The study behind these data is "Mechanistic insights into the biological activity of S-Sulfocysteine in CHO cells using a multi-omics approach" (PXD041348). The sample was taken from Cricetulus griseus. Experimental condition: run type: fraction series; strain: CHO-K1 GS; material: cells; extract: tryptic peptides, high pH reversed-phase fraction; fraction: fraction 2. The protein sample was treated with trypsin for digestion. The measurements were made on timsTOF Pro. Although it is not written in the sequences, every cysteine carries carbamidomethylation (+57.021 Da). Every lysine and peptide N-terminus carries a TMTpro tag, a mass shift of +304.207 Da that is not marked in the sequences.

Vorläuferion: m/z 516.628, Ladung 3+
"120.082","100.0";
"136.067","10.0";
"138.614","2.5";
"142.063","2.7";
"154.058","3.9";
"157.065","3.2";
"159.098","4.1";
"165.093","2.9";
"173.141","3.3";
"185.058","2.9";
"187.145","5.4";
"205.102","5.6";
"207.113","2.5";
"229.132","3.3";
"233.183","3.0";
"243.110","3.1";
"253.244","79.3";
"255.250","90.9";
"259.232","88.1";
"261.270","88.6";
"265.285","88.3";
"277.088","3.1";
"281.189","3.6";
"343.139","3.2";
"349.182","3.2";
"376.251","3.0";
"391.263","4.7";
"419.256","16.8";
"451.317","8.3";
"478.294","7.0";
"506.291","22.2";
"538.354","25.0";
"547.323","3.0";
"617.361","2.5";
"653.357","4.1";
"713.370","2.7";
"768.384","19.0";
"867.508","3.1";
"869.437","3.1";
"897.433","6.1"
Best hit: NSFDELSK
Estimated probability: 90%
Formula: C56[13C]14H112N12[15N]4O22
Explained intensity: 29%
Bond coverage: 7 of 7
Observed mass: 1546.862 Da
Identified fragments:
mz,ion
120.08,imm. F
391.26,a1
419.26,b1
451.32,y1
478.29,a2
506.29,b2
538.35,y2
653.36,b3
768.38,b4
869.44,a5
897.43,b5